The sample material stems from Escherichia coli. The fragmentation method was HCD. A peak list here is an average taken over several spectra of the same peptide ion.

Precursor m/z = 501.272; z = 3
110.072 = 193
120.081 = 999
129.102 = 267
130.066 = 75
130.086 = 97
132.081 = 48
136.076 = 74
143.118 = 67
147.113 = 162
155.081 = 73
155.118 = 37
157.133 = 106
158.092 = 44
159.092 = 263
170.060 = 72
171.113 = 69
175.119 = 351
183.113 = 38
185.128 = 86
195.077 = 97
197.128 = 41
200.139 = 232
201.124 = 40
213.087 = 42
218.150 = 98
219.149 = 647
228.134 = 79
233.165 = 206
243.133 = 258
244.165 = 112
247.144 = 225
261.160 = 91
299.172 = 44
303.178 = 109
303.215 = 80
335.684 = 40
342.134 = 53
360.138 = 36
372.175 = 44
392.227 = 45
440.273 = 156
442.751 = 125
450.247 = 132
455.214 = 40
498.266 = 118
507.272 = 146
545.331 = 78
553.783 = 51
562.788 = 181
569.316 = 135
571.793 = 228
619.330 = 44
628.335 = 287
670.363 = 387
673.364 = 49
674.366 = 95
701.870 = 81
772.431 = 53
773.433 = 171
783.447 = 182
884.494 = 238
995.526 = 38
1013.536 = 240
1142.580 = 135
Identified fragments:
ion	m/z
H immonium	110.072
F immonium	120.081
y1-17	158.092
y1	175.119
a2	219.149
internal FL-28	233.165
internal LE	243.133
b2	247.144
internal FL	261.160
y2	303.215
y5^2	335.684
internal EET-18	342.134
internal EET	360.138
internal LEE	372.175
y6^2	392.227
y3	440.273
y7^2	442.751
y8-18^2	498.266
y8^2	507.272
y9-18^2	562.788
y4	569.316
y9^2	571.793
y10-18^2	619.330
y10^2	628.335
y5	670.363
y11^2	701.870
y6	783.447
y7	884.494
y8-18	995.526
y8	1013.536
y9	1142.580
Likeliest peptide: VFLEETLTEHKR
How sure: confident, 99%
Modifications: none
Calculated monoisotopic mass: 1500.7936 Da
Matched intensity: 66%
Bonds covered: 11 of 11
Protein match: Curved DNA-binding protein (cbpA, P36659)
Position in protein: 126-137
Species: Escherichia coli